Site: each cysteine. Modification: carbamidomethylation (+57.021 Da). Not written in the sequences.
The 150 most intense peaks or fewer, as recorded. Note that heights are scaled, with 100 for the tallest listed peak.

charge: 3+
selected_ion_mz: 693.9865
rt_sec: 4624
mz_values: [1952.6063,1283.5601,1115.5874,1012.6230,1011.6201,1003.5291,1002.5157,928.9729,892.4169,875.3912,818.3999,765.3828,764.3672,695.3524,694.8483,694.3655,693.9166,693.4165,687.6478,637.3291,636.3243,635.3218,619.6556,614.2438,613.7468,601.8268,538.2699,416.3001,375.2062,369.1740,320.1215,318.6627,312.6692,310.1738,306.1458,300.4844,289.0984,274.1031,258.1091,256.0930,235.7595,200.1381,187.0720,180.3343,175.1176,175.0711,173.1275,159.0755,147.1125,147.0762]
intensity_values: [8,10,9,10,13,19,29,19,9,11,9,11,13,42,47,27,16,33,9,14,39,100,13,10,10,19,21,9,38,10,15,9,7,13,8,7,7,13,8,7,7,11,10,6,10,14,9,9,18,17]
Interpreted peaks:
147.1125	y1
310.1738	y2
538.2699	y4
635.3218	y5
764.3672	y6
892.4169	y7
1283.5601	y10
175.0711	b2
875.3912	y7-17
320.1215	b3-18
147.0762	a2
258.1091	internal EQ
636.3243	y5 M+1
637.3291	y5 M+2
Top hit: SSYAM[Oxidation]KIDFEQEPPMYK [99%]
Molecular formula: C93H138N20O30S2
Mass error: +2.3 ppm
Intensity explained: 36%
Bond coverage: 8 of 16
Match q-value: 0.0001
Protein: Oligopeptide ABC transporter ATP-binding protein (BATR1942_03365, A0ABM5LUV5)
Protein positions: 293-309
Organism: Bacillus atrophaeus
Measured neutral mass: 2078.938 Da
Residues the ladder does not order: Y3-I7, D8-E10, P14-M15

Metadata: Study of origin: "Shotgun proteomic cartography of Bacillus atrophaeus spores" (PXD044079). Source species: Bacillus atrophaeus ATCC 9372. Sample details: strain: ATCC 9372; material: spores; extract: SDS-PAGE single band, trypsin digest. Cleaved with trypsin. Acquisition was done on Q Exactive HF.